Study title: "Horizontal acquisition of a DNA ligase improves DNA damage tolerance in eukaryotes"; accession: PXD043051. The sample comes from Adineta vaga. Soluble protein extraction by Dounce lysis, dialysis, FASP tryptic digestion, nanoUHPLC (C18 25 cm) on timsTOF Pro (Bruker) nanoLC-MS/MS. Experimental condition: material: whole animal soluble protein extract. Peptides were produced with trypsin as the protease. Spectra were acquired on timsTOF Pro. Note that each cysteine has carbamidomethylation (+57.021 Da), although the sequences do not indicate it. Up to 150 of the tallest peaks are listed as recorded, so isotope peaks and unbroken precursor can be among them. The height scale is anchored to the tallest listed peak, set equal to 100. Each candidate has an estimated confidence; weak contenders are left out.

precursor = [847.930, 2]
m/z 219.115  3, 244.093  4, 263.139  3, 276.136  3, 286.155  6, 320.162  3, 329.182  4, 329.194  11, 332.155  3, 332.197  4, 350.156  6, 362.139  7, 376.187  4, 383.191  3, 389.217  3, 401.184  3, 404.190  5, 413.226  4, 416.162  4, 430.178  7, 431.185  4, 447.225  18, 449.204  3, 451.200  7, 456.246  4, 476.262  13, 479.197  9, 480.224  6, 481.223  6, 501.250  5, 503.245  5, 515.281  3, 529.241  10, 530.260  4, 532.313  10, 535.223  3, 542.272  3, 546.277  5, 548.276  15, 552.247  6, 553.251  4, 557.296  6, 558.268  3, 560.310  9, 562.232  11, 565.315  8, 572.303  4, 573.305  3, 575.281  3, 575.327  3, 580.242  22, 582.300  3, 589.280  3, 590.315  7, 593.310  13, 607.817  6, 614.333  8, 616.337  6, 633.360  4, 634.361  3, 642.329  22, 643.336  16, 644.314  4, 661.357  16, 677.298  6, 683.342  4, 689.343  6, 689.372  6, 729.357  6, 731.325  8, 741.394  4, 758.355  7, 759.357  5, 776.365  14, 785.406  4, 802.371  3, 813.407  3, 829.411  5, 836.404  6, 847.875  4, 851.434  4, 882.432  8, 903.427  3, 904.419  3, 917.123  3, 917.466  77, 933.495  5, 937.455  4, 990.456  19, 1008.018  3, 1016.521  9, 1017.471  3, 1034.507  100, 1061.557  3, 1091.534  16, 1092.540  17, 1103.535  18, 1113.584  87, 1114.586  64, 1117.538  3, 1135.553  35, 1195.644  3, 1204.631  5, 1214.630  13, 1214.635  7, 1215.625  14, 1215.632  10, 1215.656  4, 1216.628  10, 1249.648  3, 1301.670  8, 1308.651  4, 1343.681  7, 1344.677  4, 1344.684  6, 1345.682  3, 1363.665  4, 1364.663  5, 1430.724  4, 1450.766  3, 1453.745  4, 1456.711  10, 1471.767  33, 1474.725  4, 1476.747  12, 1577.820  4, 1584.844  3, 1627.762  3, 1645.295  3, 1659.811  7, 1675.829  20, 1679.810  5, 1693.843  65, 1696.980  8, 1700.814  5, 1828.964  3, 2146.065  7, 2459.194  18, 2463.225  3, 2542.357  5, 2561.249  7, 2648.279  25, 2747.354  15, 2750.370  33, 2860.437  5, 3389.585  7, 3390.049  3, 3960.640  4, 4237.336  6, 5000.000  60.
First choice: AFIDITPTFFETHR
Confidence in the match: high, 99%
Alternatives: -
Modified residues: none | Formula: C80H115N19O22 | Calculated mass: 1693.8464 Da | Intensity explained: 17% | Cleavages seen: 10 of 13 | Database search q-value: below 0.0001
Marked peaks:
b2 219.115
b3 332.197
y3 413.226
b4 447.225
a5 532.313
y4 542.272
b5 560.310
a6 633.360
a6 13C 634.361
b6 661.357
y5 689.343
y6 836.404
y7 937.455
y8-NH3 1017.471
y8 1034.507
y9-H2O 1117.538
y9 1135.553
y11 1363.665
y11 13C 1364.663
y12 1476.747
Apparently also in the isolation window: FAMETPVPMNVFPGR (2+, m/z 846.92): y3 329.194, b3 350.156, y4 476.262, b4 479.197, y5 575.327, b5 580.242, b6 677.298, y6 689.372, b7 776.365, y8 917.466, y10 1113.584, y11 1214.635, y12 1343.681, y13 1474.725